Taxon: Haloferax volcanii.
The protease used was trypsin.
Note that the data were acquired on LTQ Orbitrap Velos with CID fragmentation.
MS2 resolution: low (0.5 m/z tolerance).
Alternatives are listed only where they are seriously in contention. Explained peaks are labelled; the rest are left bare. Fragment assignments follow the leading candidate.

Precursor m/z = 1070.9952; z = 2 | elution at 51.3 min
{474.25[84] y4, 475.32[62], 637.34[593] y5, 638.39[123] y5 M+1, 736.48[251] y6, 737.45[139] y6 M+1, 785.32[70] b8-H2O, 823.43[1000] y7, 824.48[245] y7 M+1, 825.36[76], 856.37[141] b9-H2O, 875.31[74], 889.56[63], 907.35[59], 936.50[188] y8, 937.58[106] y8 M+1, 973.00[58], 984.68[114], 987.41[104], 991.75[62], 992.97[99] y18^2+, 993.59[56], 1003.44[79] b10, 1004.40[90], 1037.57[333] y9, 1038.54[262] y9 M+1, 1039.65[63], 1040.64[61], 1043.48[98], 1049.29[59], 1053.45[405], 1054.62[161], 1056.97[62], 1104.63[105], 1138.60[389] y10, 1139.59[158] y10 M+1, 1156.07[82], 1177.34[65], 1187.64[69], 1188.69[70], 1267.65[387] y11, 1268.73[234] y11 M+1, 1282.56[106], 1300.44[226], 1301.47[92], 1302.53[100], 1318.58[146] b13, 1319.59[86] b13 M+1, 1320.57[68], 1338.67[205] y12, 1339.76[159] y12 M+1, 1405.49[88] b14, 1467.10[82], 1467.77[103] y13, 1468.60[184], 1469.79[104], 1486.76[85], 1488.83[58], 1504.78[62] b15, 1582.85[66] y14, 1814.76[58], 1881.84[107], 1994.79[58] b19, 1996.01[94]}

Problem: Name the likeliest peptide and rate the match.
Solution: GVTADDDEAETTLSVYNVNK
Conf.: 0.99

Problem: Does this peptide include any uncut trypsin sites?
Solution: There are none.